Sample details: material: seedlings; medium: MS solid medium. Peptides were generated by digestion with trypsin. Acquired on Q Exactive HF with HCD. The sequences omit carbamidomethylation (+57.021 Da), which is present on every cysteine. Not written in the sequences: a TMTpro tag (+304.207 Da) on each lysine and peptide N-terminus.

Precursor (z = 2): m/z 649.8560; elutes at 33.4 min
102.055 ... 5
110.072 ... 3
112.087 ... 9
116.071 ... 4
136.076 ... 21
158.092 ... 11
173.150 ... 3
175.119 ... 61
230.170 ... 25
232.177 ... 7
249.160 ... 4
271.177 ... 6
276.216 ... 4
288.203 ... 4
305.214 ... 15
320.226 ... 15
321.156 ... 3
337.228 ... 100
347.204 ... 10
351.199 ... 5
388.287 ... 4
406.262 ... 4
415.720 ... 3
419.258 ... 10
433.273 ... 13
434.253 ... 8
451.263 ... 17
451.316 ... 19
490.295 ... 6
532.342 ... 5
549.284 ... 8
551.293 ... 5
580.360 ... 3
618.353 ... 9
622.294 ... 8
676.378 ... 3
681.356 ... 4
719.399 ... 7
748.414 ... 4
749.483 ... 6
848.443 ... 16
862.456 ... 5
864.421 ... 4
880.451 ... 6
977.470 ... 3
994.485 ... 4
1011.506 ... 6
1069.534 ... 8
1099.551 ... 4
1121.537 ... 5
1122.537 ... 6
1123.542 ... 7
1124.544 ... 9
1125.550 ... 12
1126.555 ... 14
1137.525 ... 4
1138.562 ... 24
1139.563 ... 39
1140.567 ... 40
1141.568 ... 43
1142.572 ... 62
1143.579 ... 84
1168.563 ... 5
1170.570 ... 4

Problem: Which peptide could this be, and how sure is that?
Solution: NAQTEYLR
Confidence in the match: 99%

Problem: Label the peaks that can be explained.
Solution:
* 102.06 = Imm-E
* 112.09 = Imm-R-NH3
* 136.08 = Imm-Y
* 158.09 = y1-NH3
* 175.12 = y1
* 271.18 = y2-NH3
* 288.20 = y2
* 305.21 = intact tag
* 419.26 = b1
* 451.26 = y3
* 490.30 = b2
* 618.35 = b3
* 681.36 = y5
* 719.40 = b4
* 848.44 = b5
* 880.45 = y7
* 994.49 = b6-NH3
* 1011.51 = b6

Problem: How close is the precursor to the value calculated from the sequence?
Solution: The calculated m/z equals 649.8548; accordingly, the error equals +1.8 ppm.

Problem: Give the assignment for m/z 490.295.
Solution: You are looking at b2 at m/z 490.295, which corresponds to the first 2 residues (NA), charge 1+.

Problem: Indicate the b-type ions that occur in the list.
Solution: b1, b2, b3, b4, b5 and b6.

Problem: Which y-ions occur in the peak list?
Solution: y1, y2, y3, y5 and y7.